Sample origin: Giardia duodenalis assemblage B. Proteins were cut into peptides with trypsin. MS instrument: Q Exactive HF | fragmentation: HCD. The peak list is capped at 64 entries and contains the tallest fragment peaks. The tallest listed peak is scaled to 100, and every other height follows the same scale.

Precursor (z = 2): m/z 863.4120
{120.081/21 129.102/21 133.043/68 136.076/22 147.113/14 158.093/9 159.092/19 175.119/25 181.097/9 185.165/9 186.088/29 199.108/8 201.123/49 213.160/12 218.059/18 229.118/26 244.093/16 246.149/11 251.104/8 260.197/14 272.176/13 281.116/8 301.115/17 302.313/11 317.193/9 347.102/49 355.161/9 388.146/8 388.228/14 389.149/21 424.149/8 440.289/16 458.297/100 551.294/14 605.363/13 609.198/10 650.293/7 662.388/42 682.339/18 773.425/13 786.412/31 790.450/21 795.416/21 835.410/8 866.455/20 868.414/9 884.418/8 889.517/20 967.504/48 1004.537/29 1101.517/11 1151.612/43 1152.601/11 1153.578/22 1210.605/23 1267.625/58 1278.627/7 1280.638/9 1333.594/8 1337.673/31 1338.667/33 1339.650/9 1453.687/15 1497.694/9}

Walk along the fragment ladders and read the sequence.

The 2+ precursor ion, m/z 863.4120, has neutral mass 1724.809 Da.

y series (read from the C-terminus; start 19.018, water plus a proton):
y1 147.113: +128.095 = K
y2 260.197: +113.084 = L/I
y4 458.297: +198.100 = a gap consistent with P + T
y5 605.363: +147.066 = F
y6 662.388: +57.025 = G
y7 790.450: +128.062 = Q
y8 889.517: +99.067 = V
y9 1004.537: +115.020 = D
y10 1151.612: +147.075 = F
y11 1280.638: +129.026 = E
y12 1337.673: +57.035 = G
y13 1497.694: +160.021 = C(+57.02)
Last y ion to whole peptide (MH+): 228.12 = a gap consistent with D + L/I, or E + V

b ions, from the N-terminus, starting at a proton (1.007):
b2 229.118: +228.111 = a gap consistent with D + L/I, or E + V, or M + P
b3 389.149: +160.031 = C(+57.02)

Result: <228.111>C(+57.02)GEFDVQGF<198.100>LK, incomplete where a mass is shown. L is written for L/I.

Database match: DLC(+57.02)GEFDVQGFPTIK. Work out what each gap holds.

DL weighs 228.111, for the gap of 228.111.
PT weighs 198.100, for the gap of 198.100.
The whole peptide comes to 1724.808 Da, against 1724.809 measured.

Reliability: 99%
Ion assignments:
147.113,y1
260.197,y2
458.297,y4
605.363,y5
662.388,y6
790.450,y7
889.517,y8
1004.537,y9
1151.612,y10
1280.638,y11
1337.673,y12
1497.694,y13
229.118,b2
389.149,b3
129.102,y1-H2O
440.289,y4-H2O
773.425,y7-NH3
201.123,a2
347.102,internal C(+57.02)GE
120.081,immonium F
133.043,immonium C(cam)
1338.667,y12 isotope